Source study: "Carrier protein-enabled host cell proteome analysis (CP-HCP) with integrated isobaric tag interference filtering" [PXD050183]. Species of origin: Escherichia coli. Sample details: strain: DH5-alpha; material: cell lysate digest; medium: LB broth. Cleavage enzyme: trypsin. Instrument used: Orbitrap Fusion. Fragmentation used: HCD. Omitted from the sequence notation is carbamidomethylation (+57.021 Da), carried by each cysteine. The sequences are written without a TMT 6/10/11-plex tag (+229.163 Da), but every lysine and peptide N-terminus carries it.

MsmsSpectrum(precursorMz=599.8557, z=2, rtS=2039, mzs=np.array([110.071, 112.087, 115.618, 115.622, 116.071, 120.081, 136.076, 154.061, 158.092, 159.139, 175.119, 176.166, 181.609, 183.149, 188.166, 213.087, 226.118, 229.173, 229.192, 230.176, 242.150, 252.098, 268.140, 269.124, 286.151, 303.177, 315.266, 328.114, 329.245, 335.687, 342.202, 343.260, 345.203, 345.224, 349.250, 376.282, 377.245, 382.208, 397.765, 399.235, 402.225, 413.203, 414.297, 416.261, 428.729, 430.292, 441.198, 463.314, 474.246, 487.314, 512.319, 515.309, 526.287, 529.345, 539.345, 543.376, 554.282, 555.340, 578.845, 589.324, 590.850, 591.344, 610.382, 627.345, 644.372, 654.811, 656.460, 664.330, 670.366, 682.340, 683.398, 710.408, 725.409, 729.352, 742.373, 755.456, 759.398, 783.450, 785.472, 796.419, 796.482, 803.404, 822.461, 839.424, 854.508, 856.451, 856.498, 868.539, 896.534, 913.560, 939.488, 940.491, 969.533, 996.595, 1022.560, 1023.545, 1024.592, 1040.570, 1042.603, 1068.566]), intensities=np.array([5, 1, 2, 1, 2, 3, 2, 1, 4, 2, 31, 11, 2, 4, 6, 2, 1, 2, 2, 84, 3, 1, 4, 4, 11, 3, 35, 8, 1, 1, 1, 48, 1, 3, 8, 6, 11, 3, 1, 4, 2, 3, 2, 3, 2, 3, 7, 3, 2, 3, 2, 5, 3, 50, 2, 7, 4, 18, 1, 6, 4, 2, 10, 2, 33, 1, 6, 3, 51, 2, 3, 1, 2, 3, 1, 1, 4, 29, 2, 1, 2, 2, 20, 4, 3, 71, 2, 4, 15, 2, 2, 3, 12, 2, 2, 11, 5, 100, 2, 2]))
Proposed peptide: LPDDLLQR
Confidence: 99%
Mods: only the fixed ones | Calculated mass: 1197.6920 Da | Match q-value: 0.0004 | Protein: Glyoxylate/hydroxypyruvate reductase B (tkrA, P58220) | Residues: 11-18 | Measured neutral mass: 1197.697 Da | Specificity: one end was not made by the enzyme | Residues the ladder does not order: none
Labelled peaks:
mz,ion
112.087,imm R-NH3
158.092,y1-NH3
175.119,y1
213.087,int(PD)
242.150,int(LQ)
286.151,y2-NH3
303.177,y2
328.114,int(PDD)
342.202,int(DLL)
399.235,y3-NH3
416.261,y3
428.729,y7^2+
441.198,int(PDDL)
512.319,y4-NH3
529.345,y4
554.282,int(PDDLL)
590.850,precursor-H2O^2+
591.344,precursor-NH3^2+
627.345,y5-NH3
644.372,y5
670.366,b4
682.340,int(PDDLLQ)
742.373,y6-NH3
759.398,y6
783.450,b5
839.424,y7-NH3
856.451,y7
868.539,a6
896.534,b6
996.595,a7
1024.592,b7